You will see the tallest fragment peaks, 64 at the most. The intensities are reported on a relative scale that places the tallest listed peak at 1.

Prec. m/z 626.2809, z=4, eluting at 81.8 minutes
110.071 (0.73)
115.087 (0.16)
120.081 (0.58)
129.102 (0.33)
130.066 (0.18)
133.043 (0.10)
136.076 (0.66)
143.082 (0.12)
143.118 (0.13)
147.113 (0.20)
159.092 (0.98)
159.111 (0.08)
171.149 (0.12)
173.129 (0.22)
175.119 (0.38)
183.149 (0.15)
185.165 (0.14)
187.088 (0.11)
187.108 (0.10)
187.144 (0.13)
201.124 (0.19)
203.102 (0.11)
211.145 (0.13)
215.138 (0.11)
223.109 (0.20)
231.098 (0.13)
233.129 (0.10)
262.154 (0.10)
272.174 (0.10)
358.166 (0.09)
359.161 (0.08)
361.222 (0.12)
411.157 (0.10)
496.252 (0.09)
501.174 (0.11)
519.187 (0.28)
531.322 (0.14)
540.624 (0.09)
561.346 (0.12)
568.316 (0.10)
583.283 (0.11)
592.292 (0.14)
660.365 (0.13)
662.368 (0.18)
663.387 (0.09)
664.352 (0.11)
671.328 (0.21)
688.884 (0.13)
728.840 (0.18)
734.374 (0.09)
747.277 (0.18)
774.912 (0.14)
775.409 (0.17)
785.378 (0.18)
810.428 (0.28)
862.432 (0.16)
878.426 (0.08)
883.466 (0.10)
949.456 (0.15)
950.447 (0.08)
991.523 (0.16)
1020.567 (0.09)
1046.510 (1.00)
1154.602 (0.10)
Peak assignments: 110.07 is Imm-H, 115.09 is internal AA-CO, 133.04 is a1, 143.08 is internal AA, 159.09 is Imm-W, 175.12 is y1, 187.11 is internal VS, 262.15 is y2, 361.22 is y3, 501.17 is b5-H2O, 519.19 is b5, 531.32 is y5, 583.28 is y11-H2O++, 592.29 is y11++, 660.37 is y6, 671.33 is y13++, 728.84 is y14++, 747.28 is b7, 775.41 is y7, 785.38 is y15++, 862.43 is y8, 878.43 is y16++, 949.46 is y9, 1046.51 is y10
Match: C[+57.0215]N[+0.9840]TAAPMWLN[+0.9840]GTHPSSDEGIVSR
Estimated confidence: 95%
PTMs: carbamidomethylation on C1, deamidation on N2 and deamidation on N10
Precursor error: -0.3 ppm
Protein's organism: Homo sapiens
Order not fixed by the main ion series: C1-A5, P6-M7, G11-T12, G19-I20

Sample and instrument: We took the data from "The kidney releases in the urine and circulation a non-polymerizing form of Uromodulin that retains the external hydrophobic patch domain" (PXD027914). The sample analysed here came from Homo sapiens. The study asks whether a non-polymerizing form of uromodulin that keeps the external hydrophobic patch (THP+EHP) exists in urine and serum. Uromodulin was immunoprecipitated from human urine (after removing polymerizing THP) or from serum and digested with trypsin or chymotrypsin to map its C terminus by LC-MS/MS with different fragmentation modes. Conditions of this sample: material: urine; method: Orbitrap Exploris 480, FAIMS 3 compensation voltages, 180 min gradient. enzyme=trypsin. The data were collected using HCD fragmentation.